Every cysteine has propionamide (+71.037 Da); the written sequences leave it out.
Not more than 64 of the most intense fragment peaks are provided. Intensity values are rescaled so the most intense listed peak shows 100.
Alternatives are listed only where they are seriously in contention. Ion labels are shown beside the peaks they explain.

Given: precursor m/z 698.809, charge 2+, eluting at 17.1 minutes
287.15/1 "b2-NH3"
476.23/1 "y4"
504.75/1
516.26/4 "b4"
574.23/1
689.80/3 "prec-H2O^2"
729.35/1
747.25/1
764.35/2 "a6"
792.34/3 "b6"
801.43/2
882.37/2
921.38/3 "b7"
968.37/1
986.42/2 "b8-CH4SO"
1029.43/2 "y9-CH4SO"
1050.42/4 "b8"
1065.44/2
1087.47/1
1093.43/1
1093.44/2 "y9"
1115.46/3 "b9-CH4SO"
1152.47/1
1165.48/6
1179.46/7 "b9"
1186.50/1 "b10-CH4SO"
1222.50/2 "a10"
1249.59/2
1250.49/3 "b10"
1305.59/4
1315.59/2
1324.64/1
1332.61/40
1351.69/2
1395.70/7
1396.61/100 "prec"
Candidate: FRPDM[+15.9949]EEEEAK, very likely, 90%
PTMs: oxidation on M5
Explained intensity: 65%
Bonds covered: 7 of 10
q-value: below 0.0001
Source protein: Proteasome subunit beta type-7 (PSMB7, Q99436)
Protein's organism: Homo sapiens

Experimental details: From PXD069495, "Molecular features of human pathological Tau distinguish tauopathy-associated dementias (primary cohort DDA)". Sample from Homo sapiens. Sample details: material: cerebral cortex; clinical group: chronic traumatic encephalopathy; extract: sarkosyl-insoluble fraction. Cleaved with trypsin. For these measurements the instrument was timsTOF Pro.